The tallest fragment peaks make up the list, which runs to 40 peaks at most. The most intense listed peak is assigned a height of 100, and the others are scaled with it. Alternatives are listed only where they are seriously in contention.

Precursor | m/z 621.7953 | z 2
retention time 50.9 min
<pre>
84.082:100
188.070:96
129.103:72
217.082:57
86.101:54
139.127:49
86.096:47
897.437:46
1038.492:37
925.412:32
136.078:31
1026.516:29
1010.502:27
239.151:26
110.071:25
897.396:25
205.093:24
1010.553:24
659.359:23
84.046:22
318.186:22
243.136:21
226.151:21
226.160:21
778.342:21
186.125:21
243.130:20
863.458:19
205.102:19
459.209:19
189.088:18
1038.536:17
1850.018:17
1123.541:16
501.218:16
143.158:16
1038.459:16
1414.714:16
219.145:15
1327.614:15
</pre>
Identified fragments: 318.19 is y2 | 863.46 is y6 | 1026.52 is y7 | 217.08 is b2 | 778.34 is b6 | 925.41 is b7 | 1038.49 is b8 | 189.09 is a2 | 1010.50 is a8 | 86.10 is L/I immonium | 136.08 is Y immonium
Candidate sequences:
1. SEYQRNFLW: 0.90
Chemical formula: C58H79N15O16
Error: -5.5 ppm
Intensity explained: 28%
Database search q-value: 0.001
From protein: Nuclear protein MDM1 (MDM1, Q8TC05)
Protein's organism: Homo sapiens
Observed mass: 1241.576 Da

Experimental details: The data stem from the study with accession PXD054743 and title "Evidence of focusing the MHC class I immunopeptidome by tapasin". The analysed material came from Homo sapiens. Conditions of this sample: strain: LCL 721.220; material: B-lymphoblast cell line; genotype: HLA-B*44:02 with tapasin; extract: MHC class I immunoaffinity purified peptides, acid eluted; fraction: 6. Protease: none. Mass spectrometer used: TripleTOF 5600.